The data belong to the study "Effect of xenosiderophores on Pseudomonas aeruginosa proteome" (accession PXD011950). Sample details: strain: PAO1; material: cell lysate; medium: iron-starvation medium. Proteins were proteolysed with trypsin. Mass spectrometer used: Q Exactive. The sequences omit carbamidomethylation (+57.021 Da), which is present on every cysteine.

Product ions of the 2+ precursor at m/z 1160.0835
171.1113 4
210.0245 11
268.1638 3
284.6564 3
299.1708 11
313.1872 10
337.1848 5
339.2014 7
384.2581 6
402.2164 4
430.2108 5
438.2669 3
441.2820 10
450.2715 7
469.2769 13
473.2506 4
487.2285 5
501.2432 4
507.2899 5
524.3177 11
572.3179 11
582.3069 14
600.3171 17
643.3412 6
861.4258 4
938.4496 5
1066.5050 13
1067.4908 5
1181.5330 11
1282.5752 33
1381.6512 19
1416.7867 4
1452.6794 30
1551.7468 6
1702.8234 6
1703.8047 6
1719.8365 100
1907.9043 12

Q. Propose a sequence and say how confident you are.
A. AVAGLGMPAVAVTDQSNMCSLVK
How sure: confident, 99%
Close rivals: -

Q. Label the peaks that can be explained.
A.
171.1113	b2
268.1638	int PAV
299.1708	b4
339.2014	int PAVA
441.2820	a6
469.2769	b6
572.3179	a7
582.3069	b7-H2O
600.3171	b7
938.4496	y8
1066.5050	y9
1181.5330	y10
1282.5752	y11
1381.6512	y12
1452.6794	y13
1551.7468	y14
1702.8234	y16-NH3
1719.8365	y16
1907.9043	y18